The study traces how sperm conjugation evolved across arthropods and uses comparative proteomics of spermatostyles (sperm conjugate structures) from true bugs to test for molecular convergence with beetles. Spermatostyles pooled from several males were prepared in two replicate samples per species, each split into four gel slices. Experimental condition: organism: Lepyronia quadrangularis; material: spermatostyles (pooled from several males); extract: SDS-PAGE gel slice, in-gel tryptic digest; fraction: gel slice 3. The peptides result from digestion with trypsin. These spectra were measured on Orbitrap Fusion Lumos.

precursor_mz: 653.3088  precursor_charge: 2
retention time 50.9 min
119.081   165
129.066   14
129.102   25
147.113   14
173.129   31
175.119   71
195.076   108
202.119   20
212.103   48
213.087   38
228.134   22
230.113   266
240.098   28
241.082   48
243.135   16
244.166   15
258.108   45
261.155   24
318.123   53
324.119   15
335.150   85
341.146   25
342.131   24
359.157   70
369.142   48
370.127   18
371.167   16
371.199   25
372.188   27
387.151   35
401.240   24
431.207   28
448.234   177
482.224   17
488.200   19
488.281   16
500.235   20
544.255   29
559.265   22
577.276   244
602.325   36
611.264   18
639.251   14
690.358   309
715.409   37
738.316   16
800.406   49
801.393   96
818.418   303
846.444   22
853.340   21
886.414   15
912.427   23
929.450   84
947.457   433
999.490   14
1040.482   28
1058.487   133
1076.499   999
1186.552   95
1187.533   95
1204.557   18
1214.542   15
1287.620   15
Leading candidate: TQEEQLELC[Carbamidomethyl]R (secure)
Formula: C52H88N16O21S | Share of listed intensity explained: 81% | Bond coverage: 9 of 9 | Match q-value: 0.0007 | Precursor neutral mass: 1304.603 Da | Order not shown by the fragments: none
Explained peaks:
119.081   165 n/a
129.066   14 n/a
129.102   25 n/a
147.113   14 n/a
173.129   31 n/a
175.119   71 y1
195.076   108 n/a
202.119   20 a2
212.103   48 b2-H2O
213.087   38 b2-NH3
228.134   22 n/a
230.113   266 b2
240.098   28 int. QE-H2O
241.082   48 n/a
243.135   16 int. LE
244.166   15 n/a
258.108   45 int. QE
261.155   24 n/a
318.123   53 y2-NH3
324.119   15 n/a
335.150   85 y2
341.146   25 b3-H2O
342.131   24 b3-NH3
359.157   70 b3
369.142   48 int. QEE-H2O
370.127   18 n/a
371.167   16 n/a
371.199   25 n/a
372.188   27 n/a
387.151   35 int. QEE
401.240   24 n/a
431.207   28 y3-NH3
448.234   177 y3
482.224   17 n/a
488.200   19 b4
488.281   16 n/a
500.235   20 int. EEQL
544.255   29 n/a
559.265   22 y4-H2O
577.276   244 y4
602.325   36 n/a
611.264   18 n/a
639.251   14 n/a
690.358   309 y5
715.409   37 n/a
738.316   16 n/a
800.406   49 y6-H2O
801.393   96 y6-NH3
818.418   303 y6
846.444   22 n/a
853.340   21 n/a
886.414   15 n/a
912.427   23 n/a
929.450   84 y7-H2O
947.457   433 y7
999.490   14 n/a
1040.482   28 n/a
1058.487   133 y8-H2O
1076.499   999 y8
1186.552   95 y9-H2O
1187.533   95 y9-NH3
1204.557   18 y9
1214.542   15 n/a
1287.620   15 n/a